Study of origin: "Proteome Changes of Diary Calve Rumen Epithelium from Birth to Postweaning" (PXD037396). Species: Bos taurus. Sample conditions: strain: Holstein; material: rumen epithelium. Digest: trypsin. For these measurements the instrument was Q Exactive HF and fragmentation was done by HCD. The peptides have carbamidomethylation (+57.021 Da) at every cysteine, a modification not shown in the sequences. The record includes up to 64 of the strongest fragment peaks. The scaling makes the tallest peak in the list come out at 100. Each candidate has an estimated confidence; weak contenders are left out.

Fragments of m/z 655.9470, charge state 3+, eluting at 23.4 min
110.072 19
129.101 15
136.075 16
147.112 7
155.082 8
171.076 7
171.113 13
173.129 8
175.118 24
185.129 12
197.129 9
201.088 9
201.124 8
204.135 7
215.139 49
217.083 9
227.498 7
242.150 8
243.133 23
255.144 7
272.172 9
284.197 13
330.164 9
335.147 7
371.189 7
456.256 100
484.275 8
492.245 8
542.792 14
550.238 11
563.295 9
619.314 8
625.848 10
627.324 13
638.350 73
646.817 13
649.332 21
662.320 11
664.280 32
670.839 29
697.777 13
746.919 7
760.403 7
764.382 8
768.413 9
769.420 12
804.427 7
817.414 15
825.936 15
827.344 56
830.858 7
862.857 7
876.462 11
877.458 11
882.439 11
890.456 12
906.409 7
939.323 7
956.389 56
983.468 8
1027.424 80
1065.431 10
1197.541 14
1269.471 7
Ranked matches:
#1 LETDLYCTHM(ox)DDPSPR [90%]
Molecular formula: C81H124N22O31S2; Theoretical neutral mass: 1964.8244 Da; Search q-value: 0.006; From protein: Carbonic anhydrase (CA12, F1MPL2); Position in protein: 253-268; Taxon: Bos taurus; Precursor neutral mass: 1964.819 Da; Order not fixed by the main ion series: L1-E2, T3-L5, Y6-D12, P13-S14
Assigned peaks:
- 175.118: y1
- 272.172: y2
- 456.256: y4
- 697.777: y11²⁺
- 243.133: b2
- 255.144: y2-NH3
- 335.147: y6-NH3²⁺
- 906.409: y8-CH4SO
- 215.139: a2
- 330.164: int TDL
- 110.072: imm(H)
- 136.075: imm(Y)
Further peaks fit a co-eluting peptide: LGIAEYNSQCR (2+), giving b2 171.113, b3 284.197, b5 484.275, y4 550.238, y5 664.280, y6 827.344, y7 956.389, y8 1027.424